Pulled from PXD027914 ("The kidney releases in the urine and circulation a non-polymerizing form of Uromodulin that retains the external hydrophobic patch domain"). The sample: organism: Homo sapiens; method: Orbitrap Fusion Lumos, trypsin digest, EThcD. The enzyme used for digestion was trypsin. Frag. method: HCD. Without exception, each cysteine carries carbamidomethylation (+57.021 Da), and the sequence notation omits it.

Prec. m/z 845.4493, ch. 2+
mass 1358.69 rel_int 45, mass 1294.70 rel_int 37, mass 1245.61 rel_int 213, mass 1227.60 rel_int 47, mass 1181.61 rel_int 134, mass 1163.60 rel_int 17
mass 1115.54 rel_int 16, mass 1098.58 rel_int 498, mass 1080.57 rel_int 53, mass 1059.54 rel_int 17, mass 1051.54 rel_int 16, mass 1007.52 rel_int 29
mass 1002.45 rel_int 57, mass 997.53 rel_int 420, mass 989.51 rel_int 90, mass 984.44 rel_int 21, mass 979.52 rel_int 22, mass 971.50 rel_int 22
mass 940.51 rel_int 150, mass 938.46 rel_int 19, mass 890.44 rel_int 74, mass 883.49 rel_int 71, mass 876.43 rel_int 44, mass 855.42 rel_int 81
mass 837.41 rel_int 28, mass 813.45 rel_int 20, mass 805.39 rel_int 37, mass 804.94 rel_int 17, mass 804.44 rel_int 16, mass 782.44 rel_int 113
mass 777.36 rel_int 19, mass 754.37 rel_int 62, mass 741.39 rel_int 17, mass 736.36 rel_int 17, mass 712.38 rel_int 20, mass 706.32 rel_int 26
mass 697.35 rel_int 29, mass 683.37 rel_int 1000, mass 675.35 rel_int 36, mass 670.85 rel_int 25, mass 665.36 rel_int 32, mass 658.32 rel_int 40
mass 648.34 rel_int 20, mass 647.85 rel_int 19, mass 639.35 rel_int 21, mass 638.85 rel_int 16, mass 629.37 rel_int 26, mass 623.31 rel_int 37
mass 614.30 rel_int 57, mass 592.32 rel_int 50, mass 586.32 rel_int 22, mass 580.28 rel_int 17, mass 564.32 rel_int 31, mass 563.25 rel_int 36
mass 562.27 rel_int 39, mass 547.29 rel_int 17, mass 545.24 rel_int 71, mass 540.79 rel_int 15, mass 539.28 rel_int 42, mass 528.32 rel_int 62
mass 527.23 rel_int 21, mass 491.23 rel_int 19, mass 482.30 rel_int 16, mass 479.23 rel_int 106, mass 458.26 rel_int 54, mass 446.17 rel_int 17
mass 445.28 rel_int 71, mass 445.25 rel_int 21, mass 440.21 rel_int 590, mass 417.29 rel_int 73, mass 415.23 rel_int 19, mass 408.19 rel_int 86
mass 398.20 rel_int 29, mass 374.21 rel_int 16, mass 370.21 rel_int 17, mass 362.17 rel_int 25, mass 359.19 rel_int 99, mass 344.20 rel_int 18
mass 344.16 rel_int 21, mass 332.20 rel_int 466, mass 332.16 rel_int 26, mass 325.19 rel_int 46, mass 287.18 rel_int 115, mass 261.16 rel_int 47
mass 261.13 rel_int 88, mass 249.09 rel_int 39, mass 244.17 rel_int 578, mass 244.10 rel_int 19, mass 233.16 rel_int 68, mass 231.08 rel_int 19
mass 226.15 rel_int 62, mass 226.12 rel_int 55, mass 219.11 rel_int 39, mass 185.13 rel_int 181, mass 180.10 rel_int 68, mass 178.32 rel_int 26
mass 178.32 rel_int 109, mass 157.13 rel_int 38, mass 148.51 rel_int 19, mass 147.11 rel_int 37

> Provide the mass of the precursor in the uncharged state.
1688.884 Da, which is the difference m/z − 1.00728 multiplied by 2.

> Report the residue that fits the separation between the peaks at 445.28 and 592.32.
Peak-to-peak difference 147.04; matches methionine (M) with oxidation, residue mass 147.04.

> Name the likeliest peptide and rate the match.
IAFLM[Oxidation]TGGTVPQVDPK (confidence 0.99)

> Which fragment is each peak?
- y6, 683.37
- int PQVD, 440.21
- y2, 244.17
- y11, 1098.58
- b3, 332.20
- y10, 997.53
- y12, 1245.61
- b2, 185.13
- y9, 940.51
- y12-CH4SO, 1181.61
- y7, 782.44
- int AFLM[Oxidation], 479.23
- y3, 359.19
- b10-H2O, 989.51
- int LM[Oxidation], 261.13
- int FLM[Oxidation], 408.19
- b9-H2O, 890.44
- a4, 417.29
- y8, 883.49
- b4, 445.28
- int FL-CO, 233.16
- b5-CH4SO, 528.32
- y2-H2O, 226.15
- y12-H2O++, 614.30
- int PQ, 226.12
- y4, 458.26
- y11-H2O, 1080.57
- b5, 592.32
- y12-H2O, 1227.60
- int FL, 261.16
- int VPQ, 325.19
- y13, 1358.69
- int AF, 219.11
- int M[Oxidation]T, 249.09
- a2, 157.13
- y12++, 623.31
- y1, 147.11
- y13-CH4SO, 1294.70
- b6-H2O, 675.35
- y6-H2O, 665.36
- a5, 564.32
- b10, 1007.52
- b6-CH4SO, 629.37
- y13-H2O++, 670.85
- int LM[Oxidation]T, 362.17
- y10-H2O, 979.52
- y5, 586.32
- int LM[Oxidation]T-H2O, 344.16
- parent-CH4SO++, 813.45
- int M[Oxidation]T-H2O, 231.08
- y11-H2O++, 540.79